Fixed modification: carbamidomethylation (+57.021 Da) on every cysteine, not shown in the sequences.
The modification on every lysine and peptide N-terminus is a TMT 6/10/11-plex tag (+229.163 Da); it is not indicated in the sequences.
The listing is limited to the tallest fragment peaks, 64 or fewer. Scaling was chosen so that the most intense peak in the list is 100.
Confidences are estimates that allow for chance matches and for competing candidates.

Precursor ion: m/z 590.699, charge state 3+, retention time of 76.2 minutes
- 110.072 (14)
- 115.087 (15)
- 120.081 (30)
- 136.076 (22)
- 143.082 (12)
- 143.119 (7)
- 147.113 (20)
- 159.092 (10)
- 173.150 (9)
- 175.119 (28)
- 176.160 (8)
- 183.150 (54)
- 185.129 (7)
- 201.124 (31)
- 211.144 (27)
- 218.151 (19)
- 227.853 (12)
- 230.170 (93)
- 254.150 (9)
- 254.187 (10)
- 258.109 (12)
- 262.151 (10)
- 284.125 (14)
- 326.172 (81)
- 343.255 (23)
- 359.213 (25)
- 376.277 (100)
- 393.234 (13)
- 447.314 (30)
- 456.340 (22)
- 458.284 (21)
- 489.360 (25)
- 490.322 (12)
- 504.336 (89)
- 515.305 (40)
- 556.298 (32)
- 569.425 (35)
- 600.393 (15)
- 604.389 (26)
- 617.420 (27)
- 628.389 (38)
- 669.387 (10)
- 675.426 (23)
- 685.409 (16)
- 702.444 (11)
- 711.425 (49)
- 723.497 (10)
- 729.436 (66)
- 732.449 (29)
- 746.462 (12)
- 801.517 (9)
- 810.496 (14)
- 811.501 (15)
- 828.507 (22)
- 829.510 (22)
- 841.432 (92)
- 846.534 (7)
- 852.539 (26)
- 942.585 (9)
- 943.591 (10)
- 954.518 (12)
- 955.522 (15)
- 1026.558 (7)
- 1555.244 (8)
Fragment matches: 230.170 -> tag ion; 326.172 -> internal PLD; 359.213 -> b1; 376.277 -> y1; 447.314 -> y2; 458.284 -> b2; 504.336 -> y3; 515.305 -> b3; 600.393 -> y4-NH3; 617.420 -> y4; 628.389 -> b4; 711.425 -> b5-H2O; 729.436 -> b5; 732.449 -> y5; 810.496 -> b6-H2O; 811.501 -> b6-H2O isotope; 828.507 -> b6; 829.510 -> b6 isotope; 942.585 -> y7; 943.591 -> y7 isotope
Call: EVGLTVPLDLGAK
Conf.: 0.99
Molecular formula: C75[13C]8H142N16[15N]2O23 | Calculated monoisotopic mass: 1769.0704 Da | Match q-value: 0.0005 | Precursor neutral mass: 1769.075 Da

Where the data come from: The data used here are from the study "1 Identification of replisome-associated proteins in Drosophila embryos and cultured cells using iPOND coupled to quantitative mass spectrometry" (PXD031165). The material is from Drosophila melanogaster. Experimental condition: extract: iPOND streptavidin pull-down of EdU-labelled nascent chromatin; multiplexed conditions: EdU pulse and thymidine chase replicates. Proteins were proteolysed with trypsin. Fragmentation type: HCD.